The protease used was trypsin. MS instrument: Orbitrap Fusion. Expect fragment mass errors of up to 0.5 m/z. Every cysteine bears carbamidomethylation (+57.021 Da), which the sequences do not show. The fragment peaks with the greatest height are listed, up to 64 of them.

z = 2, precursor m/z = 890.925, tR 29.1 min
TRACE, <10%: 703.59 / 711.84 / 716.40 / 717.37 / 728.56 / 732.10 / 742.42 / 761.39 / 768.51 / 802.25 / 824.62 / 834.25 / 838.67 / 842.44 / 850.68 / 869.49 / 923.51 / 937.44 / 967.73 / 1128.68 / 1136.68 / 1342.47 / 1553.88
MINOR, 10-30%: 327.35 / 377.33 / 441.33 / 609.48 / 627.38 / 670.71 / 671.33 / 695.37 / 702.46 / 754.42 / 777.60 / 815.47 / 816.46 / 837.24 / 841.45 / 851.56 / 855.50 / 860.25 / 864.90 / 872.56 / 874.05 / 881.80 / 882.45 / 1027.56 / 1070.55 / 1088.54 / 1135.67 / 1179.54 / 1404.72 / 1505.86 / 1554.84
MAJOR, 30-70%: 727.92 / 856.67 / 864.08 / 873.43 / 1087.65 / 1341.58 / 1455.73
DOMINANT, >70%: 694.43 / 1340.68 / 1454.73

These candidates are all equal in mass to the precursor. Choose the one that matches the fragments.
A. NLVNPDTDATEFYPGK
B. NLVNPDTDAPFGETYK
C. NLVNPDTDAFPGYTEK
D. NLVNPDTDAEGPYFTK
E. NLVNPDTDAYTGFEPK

Chosen: C (NLVNPDTDAFPGYTEK).

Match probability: 99%
Fragment ions:
327.35  b3
377.33  y3
441.33  b4
694.43  y6
695.37  y6 13C
727.92  y13^2+
754.42  b7
768.51  y14-H2O^2+
777.60  y14^2+
834.25  y15^2+
841.45  y7
842.44  y7 13C
851.56  b8-H2O
869.49  b8
881.80  precursor-H2O^2+
923.51  b9-NH3
1027.56  y9
1070.55  b10-NH3
1087.65  b10
1088.54  b10 13C
1128.68  y10
1340.68  y12
1341.58  y12 13C
1404.72  b13
1454.73  y13
1455.73  y13 13C
1505.86  b14
1553.88  y14